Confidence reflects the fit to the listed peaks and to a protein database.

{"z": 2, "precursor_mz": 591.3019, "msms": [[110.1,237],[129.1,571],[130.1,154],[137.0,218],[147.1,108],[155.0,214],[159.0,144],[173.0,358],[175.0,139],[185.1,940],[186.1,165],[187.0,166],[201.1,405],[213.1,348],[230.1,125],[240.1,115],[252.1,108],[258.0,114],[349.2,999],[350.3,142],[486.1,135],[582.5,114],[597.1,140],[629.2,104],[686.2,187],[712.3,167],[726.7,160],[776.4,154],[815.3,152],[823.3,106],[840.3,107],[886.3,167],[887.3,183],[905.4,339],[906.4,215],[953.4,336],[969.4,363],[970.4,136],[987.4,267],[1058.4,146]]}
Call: IVEQDTM(ox)PPK(+8), probability 99%
Mods: oxidation on M7 and a heavy SILAC label on K10
Elemental formula: C44[13C]6H84N10[15N]2O18S
Calculated monoisotopic mass: 1180.5889 Da
Mass error: +0.3 ppm
Bonds covered: 8 of 9
Neutral mass: 1180.589 Da
Residues the ladder does not order: I1-V2
Annotated peaks: [(137.0, "y1-H2O"), (155.0, "y1"), (185.1, "a2"), (213.1, "b2"), (252.1, "y2"), (349.2, "y3"), (350.3, "y3 M+1"), (582.5, "parent-H2O++"), (597.1, "y5"), (686.2, "b6"), (712.3, "y6"), (815.3, "b7-H2O"), (823.3, "y7-NH3"), (840.3, "y7"), (969.4, "y8"), (970.4, "y8 M+1")]

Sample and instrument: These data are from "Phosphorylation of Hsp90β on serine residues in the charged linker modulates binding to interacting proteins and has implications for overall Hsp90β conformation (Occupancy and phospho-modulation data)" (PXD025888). The sample originates from Homo sapiens. Tandem mass spectra were obtained on Orbitrap Fusion. Fragment tolerance: 0.5 m/z.